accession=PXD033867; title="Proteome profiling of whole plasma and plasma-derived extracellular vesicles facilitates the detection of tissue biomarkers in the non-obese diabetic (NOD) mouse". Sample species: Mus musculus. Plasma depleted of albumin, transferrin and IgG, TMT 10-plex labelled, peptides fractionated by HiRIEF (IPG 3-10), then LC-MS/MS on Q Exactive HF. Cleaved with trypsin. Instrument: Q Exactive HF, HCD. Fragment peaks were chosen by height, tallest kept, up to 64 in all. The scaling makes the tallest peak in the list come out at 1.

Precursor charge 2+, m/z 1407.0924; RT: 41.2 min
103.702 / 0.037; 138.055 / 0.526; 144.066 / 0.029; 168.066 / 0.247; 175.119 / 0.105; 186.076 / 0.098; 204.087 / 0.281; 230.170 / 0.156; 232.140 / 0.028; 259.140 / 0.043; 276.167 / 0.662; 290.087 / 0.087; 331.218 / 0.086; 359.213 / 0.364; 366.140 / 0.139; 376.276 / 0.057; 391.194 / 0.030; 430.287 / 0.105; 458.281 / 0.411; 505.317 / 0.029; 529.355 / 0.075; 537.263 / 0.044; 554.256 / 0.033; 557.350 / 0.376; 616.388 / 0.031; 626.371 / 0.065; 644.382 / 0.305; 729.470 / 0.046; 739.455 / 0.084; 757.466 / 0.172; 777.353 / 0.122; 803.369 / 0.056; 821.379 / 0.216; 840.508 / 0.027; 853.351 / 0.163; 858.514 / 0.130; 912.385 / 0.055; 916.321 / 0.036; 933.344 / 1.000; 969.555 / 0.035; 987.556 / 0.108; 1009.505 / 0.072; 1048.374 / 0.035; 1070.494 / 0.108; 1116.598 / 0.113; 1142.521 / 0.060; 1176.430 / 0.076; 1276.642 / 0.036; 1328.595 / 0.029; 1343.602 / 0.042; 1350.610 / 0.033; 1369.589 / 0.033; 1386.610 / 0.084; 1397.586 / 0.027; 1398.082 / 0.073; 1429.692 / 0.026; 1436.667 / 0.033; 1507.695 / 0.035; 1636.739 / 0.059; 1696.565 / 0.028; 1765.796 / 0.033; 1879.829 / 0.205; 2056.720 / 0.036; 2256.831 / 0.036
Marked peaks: 175.119 = y1+ | 230.170 = tag ion | 259.140 = y2-NH3+ | 276.167 = y2+ | 331.218 = a1+ | 359.213 = b1+ | 391.194 = y3+ | 430.287 = a2+ | 458.281 = b2+ | 529.355 = a3+ | 554.256 = y4+ | 557.350 = b3+ | 616.388 = a4+ | 626.371 = b4-H2O+ | 644.382 = b4+ | 729.470 = a5+ | 739.455 = b5-H2O+ | 757.466 = b5+ | 840.508 = b6-H2O+ | 858.514 = b6+ | 912.385 = y7+ | 969.555 = b7-H2O+ | 987.556 = b7+ | 1116.598 = b8+ | 1398.082 = precursor-H2O++ | 1436.667 = b10+ | 1507.695 = b11+ | 1636.739 = b12+ | 2056.720 = y17+ | 2256.831 = y19+
Candidates:
  [TMT6plex]-EVVSLTEEC[Carbamidomethyl]C[Carbamidomethyl]AEGADPTC[Carbamidomethyl]YDTR plus a sodium ion in place of a proton (+21.982 Da), site not determined, probability 90%
Organism: Mus musculus | Precursor neutral mass: 2812.170 Da